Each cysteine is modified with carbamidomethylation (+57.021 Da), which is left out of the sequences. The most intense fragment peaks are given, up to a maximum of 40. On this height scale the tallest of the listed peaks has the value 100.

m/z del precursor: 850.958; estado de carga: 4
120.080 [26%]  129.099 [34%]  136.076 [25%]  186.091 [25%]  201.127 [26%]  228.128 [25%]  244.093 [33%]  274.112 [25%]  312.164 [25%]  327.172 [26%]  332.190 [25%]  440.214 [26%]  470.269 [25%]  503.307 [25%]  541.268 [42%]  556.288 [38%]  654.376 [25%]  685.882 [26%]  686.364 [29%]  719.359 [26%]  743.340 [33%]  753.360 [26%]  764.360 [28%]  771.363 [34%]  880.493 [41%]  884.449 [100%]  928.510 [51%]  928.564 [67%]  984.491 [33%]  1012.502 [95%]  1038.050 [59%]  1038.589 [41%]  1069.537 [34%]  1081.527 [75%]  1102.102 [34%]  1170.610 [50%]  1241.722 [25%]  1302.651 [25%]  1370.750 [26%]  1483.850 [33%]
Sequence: DQLEREIQSVQSDIYLLEGQKPQDTIVKK (prob. 0.90)
Calculated monoisotopic mass: 3399.7886 Da; Share of listed intensity explained: 42%; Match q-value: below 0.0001; Measured neutral mass: 3399.803 Da
Fragment assignments: 136.076 imm. Y; 244.093 b2; 541.268 b9-H2O++; 685.882 y12++; 753.360 b6-H2O; 771.363 b6; 880.493 y15++; 884.449 b7; 1012.502 b8; 1081.527 b9-H2O; 1102.102 y19++; 1241.722 y11; 1370.750 y12; 1483.850 y13

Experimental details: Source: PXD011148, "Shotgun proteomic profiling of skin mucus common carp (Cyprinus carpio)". The sample was prepared from Cyprinus carpio. Experimental condition: material: skin mucus; treatment: Ichthyophthirius multifiliis exposure by cohabitation; time: 9 days post-exposure; group: exposed 9 days. Proteins were subjected to digestion with trypsin. Instrument = TripleTOF 5600.